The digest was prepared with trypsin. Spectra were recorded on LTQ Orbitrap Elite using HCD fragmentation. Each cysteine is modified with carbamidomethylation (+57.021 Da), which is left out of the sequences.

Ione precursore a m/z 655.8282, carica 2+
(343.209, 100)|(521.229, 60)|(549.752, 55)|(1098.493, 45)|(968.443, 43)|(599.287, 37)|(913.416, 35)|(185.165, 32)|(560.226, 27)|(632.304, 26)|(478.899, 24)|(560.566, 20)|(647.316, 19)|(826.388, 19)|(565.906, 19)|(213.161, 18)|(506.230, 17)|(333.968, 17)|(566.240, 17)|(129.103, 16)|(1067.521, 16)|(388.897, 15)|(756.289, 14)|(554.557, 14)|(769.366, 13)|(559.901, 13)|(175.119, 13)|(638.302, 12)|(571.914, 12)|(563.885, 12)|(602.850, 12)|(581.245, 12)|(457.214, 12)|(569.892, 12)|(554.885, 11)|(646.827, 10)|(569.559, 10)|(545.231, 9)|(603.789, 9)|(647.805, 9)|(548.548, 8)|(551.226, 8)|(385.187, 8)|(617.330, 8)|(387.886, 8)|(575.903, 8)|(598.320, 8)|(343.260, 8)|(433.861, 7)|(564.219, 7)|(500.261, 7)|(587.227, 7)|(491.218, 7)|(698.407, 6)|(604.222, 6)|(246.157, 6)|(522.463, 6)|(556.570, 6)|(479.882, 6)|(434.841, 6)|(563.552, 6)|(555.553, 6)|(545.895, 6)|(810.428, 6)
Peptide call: IVGQSGHSSDPAR [99%]
Modified residues: none
Theoretical neutral mass: 1309.6375 Da
Error: +3.3 ppm
Matched intensity: 53%
Bond coverage: 10 of 12
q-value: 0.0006
Neutral mass: 1309.642 Da
Peaks accounted for: 175.119 = y1; 185.165 = a2; 213.161 = b2; 246.157 = y2; 343.209 = y3; 385.187 = y7++; 457.214 = y9++; 521.229 = y10++; 549.752 = y11++; 599.287 = y12++; 632.304 = y6; 646.827 = prec-H2O++; 647.316 = prec-NH3++; 769.366 = y7; 826.388 = y8; 913.416 = y9; 968.443 = b10; 1098.493 = y11